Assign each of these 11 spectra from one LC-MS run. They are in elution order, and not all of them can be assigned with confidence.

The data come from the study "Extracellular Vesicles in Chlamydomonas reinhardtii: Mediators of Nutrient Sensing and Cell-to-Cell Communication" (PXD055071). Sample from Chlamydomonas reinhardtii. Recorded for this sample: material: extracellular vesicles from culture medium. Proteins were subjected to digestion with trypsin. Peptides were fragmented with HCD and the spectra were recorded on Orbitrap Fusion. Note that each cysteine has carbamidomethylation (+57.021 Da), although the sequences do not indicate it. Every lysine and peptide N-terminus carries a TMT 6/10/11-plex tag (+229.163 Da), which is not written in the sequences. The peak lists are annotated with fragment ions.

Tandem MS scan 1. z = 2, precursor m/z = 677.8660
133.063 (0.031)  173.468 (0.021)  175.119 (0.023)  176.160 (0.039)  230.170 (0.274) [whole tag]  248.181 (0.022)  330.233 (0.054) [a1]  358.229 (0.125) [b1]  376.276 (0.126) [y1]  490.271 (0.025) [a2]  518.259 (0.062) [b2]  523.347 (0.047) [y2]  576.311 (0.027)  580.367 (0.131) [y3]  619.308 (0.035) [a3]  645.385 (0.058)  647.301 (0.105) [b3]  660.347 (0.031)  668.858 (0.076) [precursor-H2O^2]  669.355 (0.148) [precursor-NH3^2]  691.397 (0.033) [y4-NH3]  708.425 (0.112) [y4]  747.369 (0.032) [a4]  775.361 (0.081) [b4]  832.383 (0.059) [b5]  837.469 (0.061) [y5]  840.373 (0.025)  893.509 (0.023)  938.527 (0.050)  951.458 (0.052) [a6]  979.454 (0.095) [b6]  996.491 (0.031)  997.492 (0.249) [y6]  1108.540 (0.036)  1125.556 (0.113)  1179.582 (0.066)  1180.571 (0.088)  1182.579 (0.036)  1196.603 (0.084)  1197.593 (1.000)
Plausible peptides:
1. QCEQGFK	99%
Molecular formula: C53[13C]8H97N13[15N]2O17S | Precursor error: +4.3 ppm | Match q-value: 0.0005 | Protein: C2H2-type domain-containing protein (CHLRE_03g152150v5, A8J2L0) | Protein positions: 253-259 | Species: Chlamydomonas reinhardtii | Precursor neutral mass: 1353.717 Da

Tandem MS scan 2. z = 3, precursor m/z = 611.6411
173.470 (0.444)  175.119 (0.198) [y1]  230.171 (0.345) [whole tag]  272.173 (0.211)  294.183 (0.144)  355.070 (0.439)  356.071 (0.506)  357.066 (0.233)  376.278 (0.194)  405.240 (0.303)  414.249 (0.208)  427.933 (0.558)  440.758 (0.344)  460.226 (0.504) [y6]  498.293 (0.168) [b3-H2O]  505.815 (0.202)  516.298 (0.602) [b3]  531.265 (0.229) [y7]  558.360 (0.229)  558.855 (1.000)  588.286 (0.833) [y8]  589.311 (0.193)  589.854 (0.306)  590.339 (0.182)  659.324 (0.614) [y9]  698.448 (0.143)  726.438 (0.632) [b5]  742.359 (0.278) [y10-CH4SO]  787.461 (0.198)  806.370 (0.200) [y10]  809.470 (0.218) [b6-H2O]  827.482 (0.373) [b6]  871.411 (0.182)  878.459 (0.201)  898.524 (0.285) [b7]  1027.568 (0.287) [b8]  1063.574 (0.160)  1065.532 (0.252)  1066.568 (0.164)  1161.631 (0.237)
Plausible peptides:
1. AQSPLTAEM[+15.9949]AGAGGGGGR	99%
Molecular formula: C71[13C]4H126N23[15N]O27S | Precursor error: -1.9 ppm | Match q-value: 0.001 | Protein: EF-hand domain-containing protein (CHLRE_17g718900v5, A0A2K3CQ62) | Protein positions: 1103-1120 | Species: Chlamydomonas reinhardtii | Precursor neutral mass: 1831.901 Da

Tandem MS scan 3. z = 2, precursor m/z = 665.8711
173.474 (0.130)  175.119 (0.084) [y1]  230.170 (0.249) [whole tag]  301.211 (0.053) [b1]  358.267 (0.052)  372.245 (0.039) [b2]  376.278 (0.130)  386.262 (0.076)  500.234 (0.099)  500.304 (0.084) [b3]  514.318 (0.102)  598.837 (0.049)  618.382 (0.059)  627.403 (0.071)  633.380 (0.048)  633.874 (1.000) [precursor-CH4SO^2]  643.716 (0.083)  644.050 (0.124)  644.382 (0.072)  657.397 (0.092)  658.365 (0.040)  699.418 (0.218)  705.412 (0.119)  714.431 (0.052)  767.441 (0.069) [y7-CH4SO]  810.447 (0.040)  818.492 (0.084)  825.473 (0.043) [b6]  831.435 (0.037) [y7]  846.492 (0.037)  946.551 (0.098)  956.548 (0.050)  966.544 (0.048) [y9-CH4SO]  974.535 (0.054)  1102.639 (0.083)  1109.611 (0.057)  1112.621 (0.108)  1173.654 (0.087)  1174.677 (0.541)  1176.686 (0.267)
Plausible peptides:
1. AAQPVEAM[+15.9949]LR	90%
Molecular formula: C54[13C]4H100N15[15N]O17S | Precursor error: -0.1 ppm | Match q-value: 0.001 | Protein: RRM domain-containing protein (CHLRE_06g280475v5, A0A2K3DPK2) | Protein positions: 1073-1082 | Species: Chlamydomonas reinhardtii | Precursor neutral mass: 1329.728 Da

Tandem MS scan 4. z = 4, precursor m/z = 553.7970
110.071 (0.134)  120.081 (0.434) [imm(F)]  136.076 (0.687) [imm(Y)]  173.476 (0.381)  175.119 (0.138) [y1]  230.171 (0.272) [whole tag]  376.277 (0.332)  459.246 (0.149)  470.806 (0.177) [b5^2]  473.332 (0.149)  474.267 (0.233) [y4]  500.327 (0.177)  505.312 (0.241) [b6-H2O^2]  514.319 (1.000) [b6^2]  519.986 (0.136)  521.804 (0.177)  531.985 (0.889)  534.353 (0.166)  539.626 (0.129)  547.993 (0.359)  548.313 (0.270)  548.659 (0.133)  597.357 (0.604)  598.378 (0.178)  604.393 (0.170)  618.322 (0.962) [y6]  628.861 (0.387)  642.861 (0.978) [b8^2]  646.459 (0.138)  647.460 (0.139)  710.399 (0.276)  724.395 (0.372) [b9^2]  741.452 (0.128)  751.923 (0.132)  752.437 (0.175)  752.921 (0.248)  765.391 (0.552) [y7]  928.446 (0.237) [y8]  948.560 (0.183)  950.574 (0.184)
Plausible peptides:
1. KQPAGSPCYFGSPTTR	90%
Molecular formula: C92[13C]8H156N24[15N]2O28S | Precursor error: +3.5 ppm | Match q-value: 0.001 | Protein: Pherophorin domain-containing protein (CHLRE_02g094450v5, A0A2K3E1H8) | Protein positions: 74-89 | Species: Chlamydomonas reinhardtii | Precursor neutral mass: 2211.159 Da

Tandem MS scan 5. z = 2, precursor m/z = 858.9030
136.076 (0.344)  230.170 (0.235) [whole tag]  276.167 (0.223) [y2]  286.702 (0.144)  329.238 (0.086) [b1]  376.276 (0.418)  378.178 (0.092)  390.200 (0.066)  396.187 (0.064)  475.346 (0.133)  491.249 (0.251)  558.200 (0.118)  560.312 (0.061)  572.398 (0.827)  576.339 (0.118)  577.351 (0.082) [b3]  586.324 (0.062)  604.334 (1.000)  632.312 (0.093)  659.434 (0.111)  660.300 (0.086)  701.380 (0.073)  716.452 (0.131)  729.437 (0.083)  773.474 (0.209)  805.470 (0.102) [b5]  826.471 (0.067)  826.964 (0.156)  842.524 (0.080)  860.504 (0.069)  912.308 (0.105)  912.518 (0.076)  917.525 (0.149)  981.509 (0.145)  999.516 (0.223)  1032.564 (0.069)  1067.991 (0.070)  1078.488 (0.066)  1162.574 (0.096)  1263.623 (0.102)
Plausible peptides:
1. VTFIDNSCCDTR	90%
Molecular formula: C67[13C]4H114N19[15N]O25S2 | Precursor error: +6.1 ppm | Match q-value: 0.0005 | Protein: Uncharacterized protein (CHLRE_10g463200v5, A0A2K3DC13) | Protein positions: 70-81 | Species: Chlamydomonas reinhardtii | Precursor neutral mass: 1715.791 Da

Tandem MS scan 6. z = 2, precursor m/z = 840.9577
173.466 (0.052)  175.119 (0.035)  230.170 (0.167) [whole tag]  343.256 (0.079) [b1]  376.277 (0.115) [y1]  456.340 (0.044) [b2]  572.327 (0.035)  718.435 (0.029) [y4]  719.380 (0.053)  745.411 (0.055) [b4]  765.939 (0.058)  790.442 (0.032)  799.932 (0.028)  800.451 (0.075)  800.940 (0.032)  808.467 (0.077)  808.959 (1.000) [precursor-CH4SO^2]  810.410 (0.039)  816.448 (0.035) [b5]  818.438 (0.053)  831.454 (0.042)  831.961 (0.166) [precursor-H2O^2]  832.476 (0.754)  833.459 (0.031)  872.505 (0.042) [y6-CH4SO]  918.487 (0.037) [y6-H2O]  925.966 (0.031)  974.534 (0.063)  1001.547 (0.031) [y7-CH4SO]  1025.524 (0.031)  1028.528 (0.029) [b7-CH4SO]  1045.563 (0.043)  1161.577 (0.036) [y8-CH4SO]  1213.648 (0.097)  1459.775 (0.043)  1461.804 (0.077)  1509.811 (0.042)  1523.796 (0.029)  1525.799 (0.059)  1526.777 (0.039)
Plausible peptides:
1. LLCEAM[+15.9949]ENVK	90%
Molecular formula: C66[13C]8H127N15[15N]2O22S2 | Precursor error: +1.0 ppm | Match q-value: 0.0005 | Protein: EF-hand domain-containing protein (CHLRE_17g718900v5, A0A2K3CQ62) | Protein positions: 693-702 | Species: Chlamydomonas reinhardtii | Precursor neutral mass: 1679.901 Da

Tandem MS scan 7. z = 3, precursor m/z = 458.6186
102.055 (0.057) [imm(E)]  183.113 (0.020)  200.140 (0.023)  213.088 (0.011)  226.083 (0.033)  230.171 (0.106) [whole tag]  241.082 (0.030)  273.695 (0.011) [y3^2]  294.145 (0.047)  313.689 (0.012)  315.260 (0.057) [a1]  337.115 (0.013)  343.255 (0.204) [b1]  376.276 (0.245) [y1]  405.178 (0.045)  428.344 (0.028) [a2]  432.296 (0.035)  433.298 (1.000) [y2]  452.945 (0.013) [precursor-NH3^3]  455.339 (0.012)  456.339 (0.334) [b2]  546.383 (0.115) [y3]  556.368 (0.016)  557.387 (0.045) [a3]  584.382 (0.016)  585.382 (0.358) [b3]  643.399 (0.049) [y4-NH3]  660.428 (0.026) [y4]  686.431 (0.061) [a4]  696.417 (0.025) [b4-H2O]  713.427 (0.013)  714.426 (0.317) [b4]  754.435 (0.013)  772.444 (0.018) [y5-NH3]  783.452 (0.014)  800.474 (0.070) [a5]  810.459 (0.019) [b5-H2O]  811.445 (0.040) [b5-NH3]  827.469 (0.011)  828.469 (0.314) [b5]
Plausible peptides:
1. IIEENLGK	99%
Molecular formula: C56[13C]8H110N12[15N]2O18 | Precursor error: +0.6 ppm | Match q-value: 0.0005 | Protein: 60S ribosomal protein L7 (CHLRE_12g537800v5, A0A2K3D598) | Protein positions: 165-172 | Species: Chlamydomonas reinhardtii | Precursor neutral mass: 1372.834 Da

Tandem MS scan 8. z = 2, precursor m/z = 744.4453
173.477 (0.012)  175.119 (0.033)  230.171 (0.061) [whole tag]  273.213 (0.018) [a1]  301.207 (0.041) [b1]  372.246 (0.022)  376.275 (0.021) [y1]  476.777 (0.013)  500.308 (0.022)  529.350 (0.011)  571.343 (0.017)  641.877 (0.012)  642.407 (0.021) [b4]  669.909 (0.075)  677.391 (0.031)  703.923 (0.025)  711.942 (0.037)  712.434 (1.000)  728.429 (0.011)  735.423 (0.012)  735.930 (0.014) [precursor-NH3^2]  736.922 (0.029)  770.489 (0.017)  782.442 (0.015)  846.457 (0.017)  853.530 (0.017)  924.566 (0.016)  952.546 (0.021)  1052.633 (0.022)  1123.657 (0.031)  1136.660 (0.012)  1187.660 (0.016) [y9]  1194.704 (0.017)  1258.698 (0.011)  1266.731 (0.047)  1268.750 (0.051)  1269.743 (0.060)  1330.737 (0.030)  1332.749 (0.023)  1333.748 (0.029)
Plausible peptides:
1. ALLDEAAAQK	60%
2. AAASCRIRVVR	15%
Another sequence also explains some of the peaks.
Precursor neutral mass: 1486.876 Da

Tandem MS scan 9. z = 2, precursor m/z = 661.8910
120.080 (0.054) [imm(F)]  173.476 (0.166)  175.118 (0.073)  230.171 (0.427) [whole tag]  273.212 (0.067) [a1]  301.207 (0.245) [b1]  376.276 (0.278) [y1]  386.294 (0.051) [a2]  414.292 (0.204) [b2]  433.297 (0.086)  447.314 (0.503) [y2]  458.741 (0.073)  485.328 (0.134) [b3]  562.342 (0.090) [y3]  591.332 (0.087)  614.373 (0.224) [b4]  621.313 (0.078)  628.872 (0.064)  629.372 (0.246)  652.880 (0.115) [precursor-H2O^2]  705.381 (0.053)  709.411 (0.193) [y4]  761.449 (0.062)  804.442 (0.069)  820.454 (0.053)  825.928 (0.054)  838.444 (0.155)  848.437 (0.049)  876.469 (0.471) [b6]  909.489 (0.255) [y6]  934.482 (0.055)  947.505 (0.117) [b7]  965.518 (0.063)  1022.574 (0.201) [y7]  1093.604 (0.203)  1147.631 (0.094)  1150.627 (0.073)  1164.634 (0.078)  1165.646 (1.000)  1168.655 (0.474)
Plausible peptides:
1. ALAEFDAK	99%
Molecular formula: C55[13C]8H101N11[15N]2O17 | Precursor error: +2.0 ppm | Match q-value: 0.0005 | Protein: Uncharacterized protein (CHLRE_04g217933v5, A0A2K3DTG8) | Protein positions: 280-287 | Species: Chlamydomonas reinhardtii | Precursor neutral mass: 1321.767 Da

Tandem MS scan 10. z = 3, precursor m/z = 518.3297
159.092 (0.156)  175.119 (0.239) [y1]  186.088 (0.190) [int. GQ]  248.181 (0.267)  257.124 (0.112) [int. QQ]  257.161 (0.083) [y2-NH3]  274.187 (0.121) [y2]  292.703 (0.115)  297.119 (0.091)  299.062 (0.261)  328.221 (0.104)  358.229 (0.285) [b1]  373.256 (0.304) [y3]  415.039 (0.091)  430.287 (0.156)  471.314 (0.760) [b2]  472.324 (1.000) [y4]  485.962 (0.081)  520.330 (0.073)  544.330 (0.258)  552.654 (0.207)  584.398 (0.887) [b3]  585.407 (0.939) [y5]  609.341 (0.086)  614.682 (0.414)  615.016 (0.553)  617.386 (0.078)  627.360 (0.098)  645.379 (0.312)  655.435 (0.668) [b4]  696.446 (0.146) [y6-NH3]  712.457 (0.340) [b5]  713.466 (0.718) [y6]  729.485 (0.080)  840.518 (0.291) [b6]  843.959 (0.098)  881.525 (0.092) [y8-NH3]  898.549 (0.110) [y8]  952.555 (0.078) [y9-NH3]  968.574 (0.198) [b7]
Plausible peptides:
1. QILAGQQIVVVR	99%
Molecular formula: C67[13C]4H126N19[15N]O18 | Precursor error: +0.6 ppm | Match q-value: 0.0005 | Protein: 60S ribosomal protein L13a (CHLRE_12g532550v5, A0A2K3D4X3) | Protein positions: 12-23 | Species: Chlamydomonas reinhardtii | Precursor neutral mass: 1551.967 Da

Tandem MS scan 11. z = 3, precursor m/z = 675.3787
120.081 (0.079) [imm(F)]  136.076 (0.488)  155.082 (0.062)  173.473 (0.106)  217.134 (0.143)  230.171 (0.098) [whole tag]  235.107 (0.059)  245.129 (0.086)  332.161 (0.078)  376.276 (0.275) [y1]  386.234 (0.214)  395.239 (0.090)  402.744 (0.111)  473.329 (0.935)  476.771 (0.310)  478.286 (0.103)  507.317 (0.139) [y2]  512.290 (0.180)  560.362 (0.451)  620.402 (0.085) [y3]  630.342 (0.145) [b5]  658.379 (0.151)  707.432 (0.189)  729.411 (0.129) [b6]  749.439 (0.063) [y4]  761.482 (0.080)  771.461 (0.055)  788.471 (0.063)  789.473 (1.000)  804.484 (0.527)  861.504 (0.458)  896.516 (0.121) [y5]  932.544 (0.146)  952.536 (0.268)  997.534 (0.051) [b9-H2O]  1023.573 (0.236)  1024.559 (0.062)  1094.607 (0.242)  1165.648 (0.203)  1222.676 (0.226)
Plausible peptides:
1. GGNTAVQGTLFEIMK	90%
Molecular formula: C84[13C]8H152N20[15N]2O26S | Precursor error: -1.7 ppm | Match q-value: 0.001 | Protein: MIR domain-containing protein (CHLRE_16g665450v5, A0A2K3CTW4) | Protein positions: 2106-2120 | Species: Chlamydomonas reinhardtii | Precursor neutral mass: 2023.114 Da